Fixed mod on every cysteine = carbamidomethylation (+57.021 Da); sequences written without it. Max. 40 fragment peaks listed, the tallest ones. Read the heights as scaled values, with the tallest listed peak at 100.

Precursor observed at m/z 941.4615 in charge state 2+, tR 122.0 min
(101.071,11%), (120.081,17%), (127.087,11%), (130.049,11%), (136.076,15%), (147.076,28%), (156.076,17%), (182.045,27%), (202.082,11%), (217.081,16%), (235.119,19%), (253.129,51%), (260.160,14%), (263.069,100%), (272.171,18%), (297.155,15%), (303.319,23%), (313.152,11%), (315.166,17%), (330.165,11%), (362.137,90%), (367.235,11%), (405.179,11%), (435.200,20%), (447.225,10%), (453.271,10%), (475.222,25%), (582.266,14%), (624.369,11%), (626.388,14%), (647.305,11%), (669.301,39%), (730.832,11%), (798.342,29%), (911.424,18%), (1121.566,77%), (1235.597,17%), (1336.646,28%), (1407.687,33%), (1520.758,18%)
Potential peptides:
* DM(ox)VLATNPLLESFGCAK | confident
Modified residues: oxidation on M2
Monoisotopic mass: 1880.9012 Da
Matched intensity: 62%
Bonds covered: 11 of 16
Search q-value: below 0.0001
Protein's organism: Candida albicans
Precursor neutral mass: 1880.908 Da
Residues whose order the peaks leave open: D1-M2, P8-L9, G14-K17
Peak labels: 120.081 = immonium F | 217.081 = ES internal | 263.069 = b2 | 330.165 = LES internal | 362.137 = b3 | 435.200 = y4 | 447.225 = a4 | 453.271 = PLLE internal | 475.222 = b4 | 582.266 = y5 | 647.305 = b6 | 669.301 = y6 | 798.342 = y7 | 911.424 = y8 | 1121.566 = y10 | 1235.597 = y11 | 1336.646 = y12 | 1407.687 = y13 | 1520.758 = y14

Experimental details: Digest: trypsin. Fragmentation was carried out by HCD.